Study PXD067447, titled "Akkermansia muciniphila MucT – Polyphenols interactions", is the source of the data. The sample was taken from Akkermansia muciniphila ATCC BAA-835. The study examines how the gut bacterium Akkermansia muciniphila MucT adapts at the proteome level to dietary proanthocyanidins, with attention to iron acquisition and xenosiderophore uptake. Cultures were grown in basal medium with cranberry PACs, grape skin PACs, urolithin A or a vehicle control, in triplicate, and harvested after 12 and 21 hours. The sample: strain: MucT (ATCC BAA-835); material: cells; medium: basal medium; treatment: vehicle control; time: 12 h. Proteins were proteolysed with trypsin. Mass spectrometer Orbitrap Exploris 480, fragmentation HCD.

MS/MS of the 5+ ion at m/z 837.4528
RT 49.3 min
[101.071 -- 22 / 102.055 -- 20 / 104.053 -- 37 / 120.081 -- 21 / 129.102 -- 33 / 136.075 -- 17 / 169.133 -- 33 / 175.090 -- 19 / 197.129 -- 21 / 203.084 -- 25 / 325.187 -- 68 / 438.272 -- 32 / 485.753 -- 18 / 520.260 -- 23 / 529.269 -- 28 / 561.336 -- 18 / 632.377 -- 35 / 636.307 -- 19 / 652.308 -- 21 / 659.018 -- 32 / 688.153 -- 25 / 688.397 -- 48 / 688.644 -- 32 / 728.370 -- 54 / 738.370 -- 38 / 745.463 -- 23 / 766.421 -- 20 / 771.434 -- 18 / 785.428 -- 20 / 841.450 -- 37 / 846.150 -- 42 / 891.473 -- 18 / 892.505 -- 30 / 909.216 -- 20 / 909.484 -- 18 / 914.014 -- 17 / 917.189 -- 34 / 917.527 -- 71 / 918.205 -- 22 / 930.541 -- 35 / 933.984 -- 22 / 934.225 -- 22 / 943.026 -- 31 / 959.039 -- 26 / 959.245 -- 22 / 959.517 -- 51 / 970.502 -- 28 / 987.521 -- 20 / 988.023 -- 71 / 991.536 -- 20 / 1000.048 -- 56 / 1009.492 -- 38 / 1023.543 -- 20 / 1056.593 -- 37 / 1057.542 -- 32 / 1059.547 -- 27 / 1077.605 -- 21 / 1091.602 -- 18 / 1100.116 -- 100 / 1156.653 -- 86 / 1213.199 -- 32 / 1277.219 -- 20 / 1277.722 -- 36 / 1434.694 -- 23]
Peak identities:
ion	m/z
y15 2+	892.505
y16 2+ +T	943.026
y17 2+ +N	1000.048
y18 2+ +L	1056.593
y19 2+ +S	1100.116
y20 2+ +L	1156.653
y20 3+	771.434
y21 2+ +I	1213.199
y22 2+ +Q	1277.219
y24 3+ +PV	917.189
b2 +MA	203.084
b13	1434.694
y17-NH3 2+	991.536
y19-NH3 2+	1091.602
b12-H2O 2+	652.308
a2	175.090
PVQ internal	325.187
LPVQ internal	438.272
Imm-Q	101.071
Imm-E	102.055
Imm-M	104.053
Imm-Y	136.075
y24 3+ M+1	917.527
y22 2+ M+1	1277.722
Top hit: MAEEGLSKYPQSLPVQILSLNTITVLLDKNRLQDAER - 90%
PTMs: none; Precursor error: -2.0 ppm; Share of listed intensity explained: 43%; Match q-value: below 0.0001; Protein: TPR repeat-containing protein (Amuc_0466, B2UNJ2); Taxon: Akkermansia muciniphila; Observed mass: 4182.228 Da; Order taken from the database: M1-A2, E3-L13, P14-V15, I23-R37